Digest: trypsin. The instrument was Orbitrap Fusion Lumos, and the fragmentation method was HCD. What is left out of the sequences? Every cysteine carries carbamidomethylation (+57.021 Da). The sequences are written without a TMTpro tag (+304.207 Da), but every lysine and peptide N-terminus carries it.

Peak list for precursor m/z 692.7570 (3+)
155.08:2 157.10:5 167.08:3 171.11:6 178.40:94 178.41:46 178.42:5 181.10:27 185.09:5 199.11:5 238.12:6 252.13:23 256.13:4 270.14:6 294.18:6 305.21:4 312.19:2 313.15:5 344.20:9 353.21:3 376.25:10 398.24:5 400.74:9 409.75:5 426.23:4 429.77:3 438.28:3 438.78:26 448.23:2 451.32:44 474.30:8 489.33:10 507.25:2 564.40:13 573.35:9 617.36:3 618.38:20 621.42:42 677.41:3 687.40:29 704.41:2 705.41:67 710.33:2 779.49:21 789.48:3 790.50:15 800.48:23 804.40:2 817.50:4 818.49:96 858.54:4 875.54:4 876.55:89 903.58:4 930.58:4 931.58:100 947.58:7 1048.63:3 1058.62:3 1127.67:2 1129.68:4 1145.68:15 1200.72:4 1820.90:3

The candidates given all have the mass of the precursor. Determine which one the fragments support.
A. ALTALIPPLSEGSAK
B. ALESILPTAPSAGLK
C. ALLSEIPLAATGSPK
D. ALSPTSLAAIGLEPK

B.

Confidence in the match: 99%
Interpreted peaks: 451.32 [y1], 564.40 [y2], 621.42 [y3], 779.49 [y5], 876.55 [y6], 438.78 [y6^2], 947.58 [y7], 474.30 [y7^2], 1048.63 [y8], 1145.68 [y9], 573.35 [y9^2], 376.25 [b1], 489.33 [b2], 618.38 [b3], 705.41 [b4], 818.49 [b5], 931.58 [b6], 1129.68 [b8], 1200.72 [b9], 858.54 [y6-18], 429.77 [y6-18^2], 1127.67 [y9-18], 687.40 [b4-18], 800.48 [b5-18], 677.41 [a4], 790.50 [a5], 903.58 [a6], 157.10 [PS-28 internal], 167.08 [PS-18 internal], 171.11 [GL internal], 181.10 [PT-18 internal], 185.09 [PS internal], 199.11 [PT internal], 238.12 [APS-18 internal], 252.13 [PTA-18 internal], 256.13 [APS internal], 270.14 [PTA internal], 294.18 [LPT-18 internal], 312.19 [LPT internal], 313.15 [PSAG internal], 426.23 [PSAGL internal], 305.21 [whole tag]